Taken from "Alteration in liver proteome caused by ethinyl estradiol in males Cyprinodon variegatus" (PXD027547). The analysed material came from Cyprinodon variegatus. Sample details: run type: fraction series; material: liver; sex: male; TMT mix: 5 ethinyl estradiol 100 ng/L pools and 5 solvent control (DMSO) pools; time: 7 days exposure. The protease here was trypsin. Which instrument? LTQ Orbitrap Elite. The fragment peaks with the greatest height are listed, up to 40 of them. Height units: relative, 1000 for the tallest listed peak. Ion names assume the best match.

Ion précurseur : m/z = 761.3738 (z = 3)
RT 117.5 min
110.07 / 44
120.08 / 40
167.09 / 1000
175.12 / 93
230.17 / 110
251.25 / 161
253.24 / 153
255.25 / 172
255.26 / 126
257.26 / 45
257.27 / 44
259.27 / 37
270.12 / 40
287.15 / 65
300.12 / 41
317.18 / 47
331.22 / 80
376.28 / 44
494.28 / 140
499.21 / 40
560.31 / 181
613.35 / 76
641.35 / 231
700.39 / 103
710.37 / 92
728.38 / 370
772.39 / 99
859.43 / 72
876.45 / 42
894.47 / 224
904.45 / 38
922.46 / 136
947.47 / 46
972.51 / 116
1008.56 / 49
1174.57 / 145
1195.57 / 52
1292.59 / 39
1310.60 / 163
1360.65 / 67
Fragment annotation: 175.12 (y1 +R); 560.31 (y5); 772.39 (y7 +PD); 859.43 (y8 +S); 972.51 (y9 +L); 1174.57 (y11 +SD); 1360.65 (y12 +W); 331.22 (b1 +[TMT6plex]-T); 494.28 (b2 +Y); 641.35 (b3 +F); 728.38 (b4 +S); 922.46 (b5 +H[Carbamidomethyl]); 1195.57 (b7 +WS); 1310.60 (b8 +D); 710.37 (b4-H2O); 904.45 (b5-H2O); 1292.59 (b8-H2O); 613.35 (a3); 700.39 (a4); 894.47 (a5); 300.12 (internal-SPD); 499.21 (internal-PDSAQ); 110.07 (Imm-H); 120.08 (Imm-F); 230.17 (tag ion)
Peptide: [TMT6plex]-TYFSH[Carbamidomethyl]WSDLSPDSAQVR
Conf.: very likely
Modified residues: a TMT 6/10/11-plex tag on the N-terminus and carbamidomethylation on H5
Precursor error: +1.3 ppm
Bonds covered: 12 of 16
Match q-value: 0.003
Source protein: Hemoglobin subunit alpha-A (A0A3Q2D3G2)
Protein positions: 42-58
Organism: Cyprinodon variegatus